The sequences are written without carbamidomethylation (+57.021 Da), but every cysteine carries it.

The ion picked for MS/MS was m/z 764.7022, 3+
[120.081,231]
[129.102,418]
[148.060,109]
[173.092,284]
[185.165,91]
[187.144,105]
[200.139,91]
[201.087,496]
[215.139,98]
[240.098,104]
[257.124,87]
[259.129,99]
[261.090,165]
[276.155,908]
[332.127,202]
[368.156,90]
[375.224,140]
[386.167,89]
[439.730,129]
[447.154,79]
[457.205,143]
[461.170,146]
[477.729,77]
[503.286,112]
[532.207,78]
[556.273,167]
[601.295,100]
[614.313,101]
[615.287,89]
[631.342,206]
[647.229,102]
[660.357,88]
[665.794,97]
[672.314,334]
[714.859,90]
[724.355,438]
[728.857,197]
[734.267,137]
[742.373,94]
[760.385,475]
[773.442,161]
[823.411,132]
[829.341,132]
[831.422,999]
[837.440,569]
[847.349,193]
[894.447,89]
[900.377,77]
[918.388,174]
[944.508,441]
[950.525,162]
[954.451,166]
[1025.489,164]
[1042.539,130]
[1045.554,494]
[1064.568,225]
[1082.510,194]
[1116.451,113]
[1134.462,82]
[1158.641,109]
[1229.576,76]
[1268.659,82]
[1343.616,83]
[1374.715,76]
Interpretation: AEMEADSLASELTLAEQQVKE, probability 0.99
Elemental formula: C95H158N24O39S; Monoisotopic mass: 2291.0839 Da; Precursor error: +0.4 ppm; Matched intensity: 61%; Cleavages seen: 18 of 20; From protein: Structural maintenance of chromosomes protein 4 (SMC4, Q12267); Residues: 896-916
Marked peaks: {"148.06": "y(1)", "173.09": "a(2)", "187.14": "LT-CO internal", "201.09": "b(2)", "215.14": "LT internal", "257.12": "QQ internal", "259.13": "y(2)-NH3", "261.09": "EM internal", "276.16": "y(2)", "332.13": "b(3)", "368.16": "EQQ-H2O internal", "375.22": "y(3)", "386.17": "EQQ internal", "447.15": "MEAD internal", "457.21": "AEQQ internal", "461.17": "b(4)", "503.29": "y(4)", "532.21": "b(5)", "614.31": "y(5)-NH3", "631.34": "y(5)", "647.23": "b(6)", "714.86": "y(13)-NH3²⁺", "734.27": "b(7)", "742.37": "y(6)-H2O", "760.39": "y(6)", "829.34": "b(8)-H2O", "831.42": "y(7)", "847.35": "b(8)", "900.38": "b(9)-H2O", "918.39": "b(9)", "944.51": "y(8)", "1045.55": "y(9)", "1116.45": "b(11)-H2O", "1134.46": "b(11)", "1158.64": "y(10)", "1374.72": "y(12)"}

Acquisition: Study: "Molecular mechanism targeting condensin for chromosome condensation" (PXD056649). The sample comes from Saccharomyces cerevisiae. Experimental condition: material: recombinant full-length Sgo1 with condensin holo-complex; treatment: BS3 crosslinking; extract: gel band, GluC then trypsin digest. The sample was digested using trypsin. The measurements were made on Orbitrap Fusion Lumos.